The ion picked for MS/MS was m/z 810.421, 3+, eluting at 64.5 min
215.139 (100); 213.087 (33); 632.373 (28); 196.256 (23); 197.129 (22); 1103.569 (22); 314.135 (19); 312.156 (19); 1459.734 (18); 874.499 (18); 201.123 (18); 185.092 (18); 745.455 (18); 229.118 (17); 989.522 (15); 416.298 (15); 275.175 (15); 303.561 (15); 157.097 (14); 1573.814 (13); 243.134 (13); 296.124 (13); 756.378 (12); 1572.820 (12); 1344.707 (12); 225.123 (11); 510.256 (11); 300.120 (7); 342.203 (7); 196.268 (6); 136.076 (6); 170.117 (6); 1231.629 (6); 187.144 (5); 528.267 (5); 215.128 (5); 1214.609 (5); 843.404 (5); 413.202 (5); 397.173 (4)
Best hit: EISPDTTLLDLQNN(deam)EISELRK, probability 95%
Mods: deamidation on N14 | Chemical formula: C103H173N27O40 | Intensity explained: 78% | Bonds covered: 11 of 20 | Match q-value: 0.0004 | Source protein: Biglycan (BGN, O46403) | Observed mass: 2428.241 Da | Order taken from the database: E1-I2, S3-L8, S17-E18, L19-K21
Assigned peaks: internal-SP-CO (157.097) | internal-SP (185.092) | internal-IS (201.123) | internal-PD (213.087) | a(2)+ (215.139) | b(2)-H2O+ (225.123) | internal-LD (229.118) | b(2)+ (243.134) | internal-PDT-H2O (296.124) | internal-SPD (300.120) | b(3)-H2O+ (312.156) | internal-PDT (314.135) | internal-LLD (342.203) | internal-ISPD (413.202) | y(3)+ (416.298) | internal-PDTTL (528.267) | y(5)+ (632.373) | y(6)+ (745.455) | y(7)+ (874.499) | y(8)+ (989.522) | y(9)+ (1103.569) | y(10)-NH3+ (1214.609) | y(10)+ (1231.629) | y(11)+ (1344.707) | y(12)+ (1459.734) | y(13)+ (1572.820) | y(13)+ 13C (1573.814)

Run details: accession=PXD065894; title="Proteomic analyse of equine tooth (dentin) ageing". The sample under study is from Equus caballus. Experimental condition: material: dentin. Proteins were subjected to digestion with trypsin. The data come from Q Exactive HF.